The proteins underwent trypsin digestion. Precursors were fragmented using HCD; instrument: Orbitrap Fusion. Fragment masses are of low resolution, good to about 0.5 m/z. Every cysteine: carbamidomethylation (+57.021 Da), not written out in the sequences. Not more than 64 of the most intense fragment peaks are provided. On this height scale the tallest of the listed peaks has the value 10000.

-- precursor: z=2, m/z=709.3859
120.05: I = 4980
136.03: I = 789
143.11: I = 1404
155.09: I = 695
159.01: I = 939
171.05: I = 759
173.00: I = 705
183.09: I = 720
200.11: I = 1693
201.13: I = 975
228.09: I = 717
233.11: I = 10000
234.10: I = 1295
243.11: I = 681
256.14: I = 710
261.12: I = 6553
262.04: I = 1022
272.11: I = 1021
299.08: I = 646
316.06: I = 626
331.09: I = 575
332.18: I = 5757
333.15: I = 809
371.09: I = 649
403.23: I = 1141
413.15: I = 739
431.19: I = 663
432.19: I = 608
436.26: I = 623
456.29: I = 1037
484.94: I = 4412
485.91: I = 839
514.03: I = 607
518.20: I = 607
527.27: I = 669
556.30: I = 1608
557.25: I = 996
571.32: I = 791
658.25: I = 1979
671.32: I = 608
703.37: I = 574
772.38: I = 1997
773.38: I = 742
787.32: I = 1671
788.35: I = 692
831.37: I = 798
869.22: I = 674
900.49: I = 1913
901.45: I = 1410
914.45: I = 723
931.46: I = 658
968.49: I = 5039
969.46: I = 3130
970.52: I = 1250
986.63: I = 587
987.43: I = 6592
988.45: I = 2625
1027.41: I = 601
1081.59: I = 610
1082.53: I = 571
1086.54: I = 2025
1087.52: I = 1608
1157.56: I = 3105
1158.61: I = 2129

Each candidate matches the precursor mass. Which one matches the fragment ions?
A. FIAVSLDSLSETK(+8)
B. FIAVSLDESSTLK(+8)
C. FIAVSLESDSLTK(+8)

C (FIAVSLESDSLTK(+8)).

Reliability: 99%
Peak labels: y1 at 155.09, a2 at 233.11, b2-H2O at 243.11, y2 at 256.14, b2 at 261.12, b3 at 332.18, a4 at 403.23, b4-H2O at 413.15, b4 at 431.19, y4 at 456.29, b5 at 518.20, y5 at 571.32, y6 at 658.25, y7 at 787.32, y7 isotope at 788.35, y8 at 900.49, y8 isotope at 901.45, y9 at 987.43, y9 isotope at 988.45, y10 at 1086.54, y10 isotope at 1087.52, y11 at 1157.56, y11 isotope at 1158.61